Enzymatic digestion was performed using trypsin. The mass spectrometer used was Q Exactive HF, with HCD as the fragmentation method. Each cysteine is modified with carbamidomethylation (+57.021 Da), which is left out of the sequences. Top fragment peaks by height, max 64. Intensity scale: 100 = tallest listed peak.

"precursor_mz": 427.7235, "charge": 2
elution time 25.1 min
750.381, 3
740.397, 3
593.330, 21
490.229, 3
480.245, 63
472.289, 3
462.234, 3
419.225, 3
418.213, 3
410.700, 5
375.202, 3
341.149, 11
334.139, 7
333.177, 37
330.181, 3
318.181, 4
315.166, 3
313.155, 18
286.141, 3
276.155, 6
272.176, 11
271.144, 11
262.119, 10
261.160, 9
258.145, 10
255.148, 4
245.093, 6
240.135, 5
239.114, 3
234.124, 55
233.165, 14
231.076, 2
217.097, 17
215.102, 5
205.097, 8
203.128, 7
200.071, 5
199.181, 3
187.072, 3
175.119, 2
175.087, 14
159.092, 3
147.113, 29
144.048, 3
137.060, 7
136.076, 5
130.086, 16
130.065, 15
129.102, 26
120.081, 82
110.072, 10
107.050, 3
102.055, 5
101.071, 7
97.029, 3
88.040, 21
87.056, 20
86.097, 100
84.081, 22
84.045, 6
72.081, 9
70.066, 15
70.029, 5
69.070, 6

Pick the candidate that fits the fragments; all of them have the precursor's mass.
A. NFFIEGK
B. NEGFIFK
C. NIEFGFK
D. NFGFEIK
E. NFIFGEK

E fits best. Match counts for b and y ions: 5 for A, 2 for B, 2 for C, 4 for D and 8 for E.

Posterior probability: 0.99
Peaks accounted for:
84.045 immonium E-H2O
84.081 immonium K-NH3
86.097 immonium L/I
87.056 a1
102.055 immonium E
120.081 immonium F
129.102 y1-H2O
130.086 y1-NH3
147.113 y1
187.072 GE internal
205.097 FG internal
233.165 FI-CO internal
234.124 a2
245.093 b2-NH3
258.145 y2-H2O
261.160 FI internal
262.119 b2
276.155 y2
315.166 y3-H2O
318.181 IFG internal
333.177 y3
334.139 FGE internal
375.202 b3
462.234 y4-H2O
480.245 y4
593.330 y5
740.397 y6